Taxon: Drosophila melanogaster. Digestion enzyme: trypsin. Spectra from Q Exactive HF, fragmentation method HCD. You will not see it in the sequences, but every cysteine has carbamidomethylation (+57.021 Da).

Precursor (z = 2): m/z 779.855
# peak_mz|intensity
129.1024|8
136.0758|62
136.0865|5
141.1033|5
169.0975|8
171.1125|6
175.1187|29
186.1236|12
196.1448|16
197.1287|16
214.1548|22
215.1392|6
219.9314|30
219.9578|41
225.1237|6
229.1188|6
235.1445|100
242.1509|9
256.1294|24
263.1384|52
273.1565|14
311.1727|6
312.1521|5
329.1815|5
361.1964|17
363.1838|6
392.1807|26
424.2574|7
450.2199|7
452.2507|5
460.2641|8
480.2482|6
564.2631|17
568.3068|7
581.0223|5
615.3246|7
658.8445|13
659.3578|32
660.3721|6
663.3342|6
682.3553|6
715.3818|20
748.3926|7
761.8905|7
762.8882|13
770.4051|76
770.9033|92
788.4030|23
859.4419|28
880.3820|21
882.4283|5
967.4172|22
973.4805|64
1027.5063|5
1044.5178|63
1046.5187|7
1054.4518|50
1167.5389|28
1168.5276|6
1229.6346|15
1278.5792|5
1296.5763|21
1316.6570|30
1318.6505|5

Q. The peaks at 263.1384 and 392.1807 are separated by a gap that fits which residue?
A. Observed difference: 129.0423. Matching residue: glutamate (E). Residue mass: 129.0426.

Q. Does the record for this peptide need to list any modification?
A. No.

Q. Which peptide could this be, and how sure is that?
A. YVELSSGCVNSSEK
Confidence: 0.99

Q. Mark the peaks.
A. 129.1024 -> y1-H2O, 136.0758 -> imm. Y, 235.1445 -> a2, 263.1384 -> b2, 363.1838 -> y3, 392.1807 -> b3, 450.2199 -> y4, 564.2631 -> y5, 663.3342 -> y6, 880.3820 -> y8, 967.4172 -> y9, 1054.4518 -> y10, 1167.5389 -> y11, 1278.5792 -> y12-H2O, 1296.5763 -> y12

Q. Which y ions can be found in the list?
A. y3, y4, y5, y6, y8, y9, y10, y11 and y12.

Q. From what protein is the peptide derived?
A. LD23561p (Dmel\CG5854, Q9VCF8), residues 128 to 141; number of other genes with the same peptide: 1.

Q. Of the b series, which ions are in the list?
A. b2 and b3.

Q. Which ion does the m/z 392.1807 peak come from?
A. It is b3 at m/z 392.1807: the first 3 residues (YVE), charge 1+.